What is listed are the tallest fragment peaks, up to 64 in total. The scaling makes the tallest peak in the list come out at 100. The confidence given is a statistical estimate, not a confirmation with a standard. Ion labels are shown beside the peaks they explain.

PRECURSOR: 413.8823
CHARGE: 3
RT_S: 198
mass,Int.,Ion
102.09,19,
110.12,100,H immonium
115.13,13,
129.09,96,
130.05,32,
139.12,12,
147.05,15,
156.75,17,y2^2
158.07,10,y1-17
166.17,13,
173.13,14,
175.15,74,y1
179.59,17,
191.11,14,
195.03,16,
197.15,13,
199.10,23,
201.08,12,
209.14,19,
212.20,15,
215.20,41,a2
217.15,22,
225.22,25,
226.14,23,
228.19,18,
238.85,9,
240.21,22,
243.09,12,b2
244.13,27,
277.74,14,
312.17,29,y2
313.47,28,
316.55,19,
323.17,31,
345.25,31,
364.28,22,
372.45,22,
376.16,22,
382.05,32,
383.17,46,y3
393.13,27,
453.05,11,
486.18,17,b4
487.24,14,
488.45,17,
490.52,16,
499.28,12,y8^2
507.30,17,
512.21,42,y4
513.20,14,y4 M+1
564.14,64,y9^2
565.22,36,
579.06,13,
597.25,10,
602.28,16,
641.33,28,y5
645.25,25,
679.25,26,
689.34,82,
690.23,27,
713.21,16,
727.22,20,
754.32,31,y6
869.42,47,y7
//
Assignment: LEKDLEEAHR
Conf.: confident
Modified residues: none; Calculated monoisotopic mass: 1238.6255 Da; Explained intensity: 35%; Precursor neutral mass: 1238.625 Da; Order taken from the database: none

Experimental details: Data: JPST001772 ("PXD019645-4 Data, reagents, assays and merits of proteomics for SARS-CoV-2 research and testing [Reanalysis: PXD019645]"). The enzyme used for digestion was trypsin. The instrument used was Orbitrap Fusion Lumos. Expect fragment mass errors of up to 0.5 m/z.